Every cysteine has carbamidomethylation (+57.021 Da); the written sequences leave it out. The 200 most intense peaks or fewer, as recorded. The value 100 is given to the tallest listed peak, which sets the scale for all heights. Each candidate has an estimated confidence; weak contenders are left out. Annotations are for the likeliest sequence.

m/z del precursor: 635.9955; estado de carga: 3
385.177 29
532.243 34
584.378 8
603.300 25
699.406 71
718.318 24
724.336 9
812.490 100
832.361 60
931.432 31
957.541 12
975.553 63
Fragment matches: y7 at 718.318, y8 at 832.361, y9 at 931.432, b6 at 584.378, b7 at 699.406, b8 at 812.490, b9 at 975.553, b9-H2O at 957.541
Hits:
#1 KLASLADLYVNDAFGTAH - 0.99
Formula: C86H132N22O27; Monoisotopic mass: 1904.9632 Da; Intensity explained: 79%; Backbone bonds with an ion: 6 of 17; Measured neutral mass: 1904.965 Da

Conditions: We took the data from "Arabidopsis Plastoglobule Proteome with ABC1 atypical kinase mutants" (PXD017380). The specimen is from Arabidopsis thaliana. Experimental condition: strain: Col-0; time: 2.5 weeks growth; medium: soil, 16 hour photoperiod. Protein cleavage by trypsin. Acquisition was done on Q Exactive.